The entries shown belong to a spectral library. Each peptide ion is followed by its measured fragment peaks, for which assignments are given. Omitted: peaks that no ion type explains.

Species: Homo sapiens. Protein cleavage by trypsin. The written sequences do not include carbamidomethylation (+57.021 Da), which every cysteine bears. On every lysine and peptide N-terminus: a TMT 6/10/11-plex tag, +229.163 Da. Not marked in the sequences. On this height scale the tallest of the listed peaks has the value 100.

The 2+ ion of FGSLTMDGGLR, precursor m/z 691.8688
402.246 ... 100 y4
230.170 ... 49 intact tag
175.119 ... 34 y1
981.491 ... 21 b7
735.423 ... 18 b5
521.292 ... 16 b3
634.377 ... 15 b4
1006.499 ... 13 y10
158.092 ... 13 y1-NH3
349.244 ... 12 a1
1095.535 ... 12 b9
377.239 ... 11 b1
385.219 ... 9 y4-NH3
271.176 ... 7 y2-NH3
434.260 ... 7 b2
606.381 ... 6 a4
717.412 ... 6 b5-H2O
1038.510 ... 6 b8
112.087 ... 6 imm. R-NH3
493.296 ... 5 a3
104.053 ... 5 imm. M
749.360 ... 4 y7
866.467 ... 4 b6
328.198 ... 4 y3-NH3
517.273 ... 4 y5
500.247 ... 4 y5-NH3
230.078 ... 3 internal DGG
862.442 ... 3 y8
949.476 ... 3 y9
707.432 ... 3 a5
648.314 ... 3 y6
How sure: almost certain

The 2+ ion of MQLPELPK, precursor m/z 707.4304
473.329 ... 100 y2
489.269 ... 85 b2
230.170 ... 63 intact tag
812.508 ... 52 y5
602.353 ... 39 b3
361.210 ... 36 b1
828.449 ... 27 b5
574.358 ... 24 a3
461.275 ... 17 a2
941.535 ... 15 b6
586.411 ... 15 y3
376.276 ... 13 y1
333.216 ... 13 a1
227.103 ... 9 internal PE
800.453 ... 7 a5
913.537 ... 7 a6
925.594 ... 7 y6
340.187 ... 6 internal LPE
715.456 ... 4 y4
1053.658 ... 2 y7
214.155 ... 1 internal QL-CO
242.151 ... 1 internal QL
How sure: almost certain